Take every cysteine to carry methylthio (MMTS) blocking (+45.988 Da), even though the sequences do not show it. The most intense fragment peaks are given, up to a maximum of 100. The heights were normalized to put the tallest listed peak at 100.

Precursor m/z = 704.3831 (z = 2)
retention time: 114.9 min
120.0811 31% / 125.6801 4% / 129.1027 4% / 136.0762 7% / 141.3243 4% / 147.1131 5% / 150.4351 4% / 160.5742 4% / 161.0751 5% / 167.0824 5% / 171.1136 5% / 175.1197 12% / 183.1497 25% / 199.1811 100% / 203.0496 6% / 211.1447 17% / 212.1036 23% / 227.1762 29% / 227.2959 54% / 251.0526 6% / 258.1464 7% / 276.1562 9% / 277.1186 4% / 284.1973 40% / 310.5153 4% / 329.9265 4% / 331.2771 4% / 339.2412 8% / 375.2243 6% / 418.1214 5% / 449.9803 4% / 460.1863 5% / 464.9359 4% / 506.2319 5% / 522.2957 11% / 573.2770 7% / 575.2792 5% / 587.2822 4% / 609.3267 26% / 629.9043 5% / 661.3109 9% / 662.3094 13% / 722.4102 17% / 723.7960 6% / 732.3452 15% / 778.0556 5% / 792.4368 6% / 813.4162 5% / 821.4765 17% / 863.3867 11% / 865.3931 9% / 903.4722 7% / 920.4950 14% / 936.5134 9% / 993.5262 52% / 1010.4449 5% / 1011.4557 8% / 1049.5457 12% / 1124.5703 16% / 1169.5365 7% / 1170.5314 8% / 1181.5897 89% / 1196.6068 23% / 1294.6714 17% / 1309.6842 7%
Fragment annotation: y1+ +K (147.11); y2+ +E (276.16); y3+ +V (375.22); y4+ +F (522.30); y5+ +S (609.33); y6+ +L (722.41); y7+ +V (821.48); y8+ +D (936.51); y9+ +G (993.53); y10+ +M (1124.57); y11+ +G (1181.59); y12+ +L (1294.67); b2+ +IL (227.18); b3+ +G (284.20); b6+ +MGD (587.28); y1-H2O+ (129.10); y2-H2O+ (258.15); a2+ (199.18); internal-LG (171.11); imm(F) (120.08)
Possible identities: {"ILGMGDVLSFVEK": "99%"}
Mods: none
Chemical formula: C64H106N14O19S
Precursor error: +2.6 ppm
Matched intensity: 55%
Backbone bonds with an ion: 12 of 12

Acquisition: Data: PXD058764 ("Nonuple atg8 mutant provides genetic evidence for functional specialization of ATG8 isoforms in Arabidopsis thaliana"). The sample material stems from Arabidopsis thaliana. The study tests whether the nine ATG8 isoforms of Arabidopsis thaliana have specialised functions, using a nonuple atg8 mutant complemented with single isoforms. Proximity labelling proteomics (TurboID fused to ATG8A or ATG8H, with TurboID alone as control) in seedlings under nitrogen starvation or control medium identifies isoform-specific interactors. Conditions of this sample: strain: Col-0; material: seedlings, 7-day-old; extract: streptavidin pull-down of biotinylated proteins, on-bead trypsin digest. The proteins were cleaved with trypsin. Precursors were fragmented using HCD; instrument: Orbitrap Exploris 480.